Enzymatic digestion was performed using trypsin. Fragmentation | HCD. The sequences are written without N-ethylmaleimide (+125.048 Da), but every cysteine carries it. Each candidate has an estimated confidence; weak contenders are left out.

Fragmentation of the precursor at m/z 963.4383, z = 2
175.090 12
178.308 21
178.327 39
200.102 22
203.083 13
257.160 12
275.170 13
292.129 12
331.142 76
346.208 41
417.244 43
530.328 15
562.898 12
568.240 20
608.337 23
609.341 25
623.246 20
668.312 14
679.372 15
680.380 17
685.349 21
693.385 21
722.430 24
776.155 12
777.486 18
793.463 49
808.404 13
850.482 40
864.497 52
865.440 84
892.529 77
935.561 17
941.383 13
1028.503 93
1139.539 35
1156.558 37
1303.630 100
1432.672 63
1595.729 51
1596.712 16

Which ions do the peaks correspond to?
275.170 [y2]; 346.208 [y3]; 417.244 [y4]; 530.328 [y5]; 693.385 [y6]; 865.440 [y8]; 1028.503 [y9]; 1156.558 [y10]; 1303.630 [y11]; 1432.672 [y12]; 1595.729 [y13]; 203.083 [b2]; 331.142 [b3]; 623.246 [b5]; 257.160 [y2-H2O]; 1139.539 [y10-NH3]; 175.090 [a2]; 200.102 [AQ internal]; 292.129 [QY internal]; 568.240 [QYEF internal]

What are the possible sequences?
* MAQYEFQYGDYLAAQK [99%]

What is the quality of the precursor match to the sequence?
Referenced to the computed m/z of 963.4406, the error is -2.3 ppm.